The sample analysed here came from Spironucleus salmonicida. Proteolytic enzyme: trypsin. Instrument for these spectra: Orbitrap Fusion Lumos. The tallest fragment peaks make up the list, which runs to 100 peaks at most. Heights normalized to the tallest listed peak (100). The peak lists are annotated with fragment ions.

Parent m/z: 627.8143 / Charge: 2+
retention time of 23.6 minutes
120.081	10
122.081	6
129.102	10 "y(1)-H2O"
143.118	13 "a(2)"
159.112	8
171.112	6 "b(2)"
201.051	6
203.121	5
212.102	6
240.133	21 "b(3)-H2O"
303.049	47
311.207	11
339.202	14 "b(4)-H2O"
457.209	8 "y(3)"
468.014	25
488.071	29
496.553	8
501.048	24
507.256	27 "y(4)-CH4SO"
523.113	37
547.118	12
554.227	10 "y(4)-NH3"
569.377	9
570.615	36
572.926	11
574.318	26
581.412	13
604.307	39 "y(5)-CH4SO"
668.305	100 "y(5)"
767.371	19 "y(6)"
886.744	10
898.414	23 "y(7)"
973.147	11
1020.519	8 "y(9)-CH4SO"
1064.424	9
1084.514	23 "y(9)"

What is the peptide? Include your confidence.
AVSVMVPNYM[Oxidation]K (confidence 99%)

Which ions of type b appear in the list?
b2.

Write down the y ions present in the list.
y3, y5, y6, y7 and y9.

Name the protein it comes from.
Dynein heavy chain (SS50377_17131, V6LF91), residues 1936 to 1946; it is shared, with other genes numbering 1.